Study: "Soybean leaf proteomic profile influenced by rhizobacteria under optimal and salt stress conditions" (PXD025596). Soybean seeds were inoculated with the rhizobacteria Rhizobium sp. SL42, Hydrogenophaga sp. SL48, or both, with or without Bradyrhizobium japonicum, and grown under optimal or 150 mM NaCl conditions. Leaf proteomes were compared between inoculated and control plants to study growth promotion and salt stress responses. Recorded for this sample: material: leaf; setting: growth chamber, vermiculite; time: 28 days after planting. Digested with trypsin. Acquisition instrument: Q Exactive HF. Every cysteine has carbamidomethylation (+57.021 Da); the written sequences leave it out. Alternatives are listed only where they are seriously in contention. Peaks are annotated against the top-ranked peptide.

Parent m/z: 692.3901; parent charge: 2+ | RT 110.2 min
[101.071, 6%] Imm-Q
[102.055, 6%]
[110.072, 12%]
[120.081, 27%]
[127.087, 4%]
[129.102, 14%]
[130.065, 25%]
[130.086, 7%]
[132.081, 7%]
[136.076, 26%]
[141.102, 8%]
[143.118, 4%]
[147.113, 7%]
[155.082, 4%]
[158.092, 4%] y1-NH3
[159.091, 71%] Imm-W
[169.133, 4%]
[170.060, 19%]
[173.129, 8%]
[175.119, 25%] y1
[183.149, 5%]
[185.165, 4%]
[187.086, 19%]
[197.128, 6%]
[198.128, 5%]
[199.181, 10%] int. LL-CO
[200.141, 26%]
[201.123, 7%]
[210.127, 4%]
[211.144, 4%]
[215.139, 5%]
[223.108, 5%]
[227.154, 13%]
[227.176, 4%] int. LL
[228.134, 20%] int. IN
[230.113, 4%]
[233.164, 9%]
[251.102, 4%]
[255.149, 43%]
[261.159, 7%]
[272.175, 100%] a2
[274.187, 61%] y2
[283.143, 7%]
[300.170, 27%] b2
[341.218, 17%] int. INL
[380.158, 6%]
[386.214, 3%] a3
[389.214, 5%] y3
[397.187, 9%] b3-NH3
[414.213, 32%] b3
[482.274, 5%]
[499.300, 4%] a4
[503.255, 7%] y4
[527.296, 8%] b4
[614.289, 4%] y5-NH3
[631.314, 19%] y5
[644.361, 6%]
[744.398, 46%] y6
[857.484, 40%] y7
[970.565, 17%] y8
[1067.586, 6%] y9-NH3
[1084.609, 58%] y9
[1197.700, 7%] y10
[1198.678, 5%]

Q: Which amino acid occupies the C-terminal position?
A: R = arginine.

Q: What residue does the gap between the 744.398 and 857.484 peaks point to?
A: The observed gap, 113.086, agrees with the residue mass of leucine or isoleucine (L/I), 113.084.

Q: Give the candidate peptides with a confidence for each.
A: WINLLIQNDVR (0.99)

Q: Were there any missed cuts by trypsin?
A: No site was missed.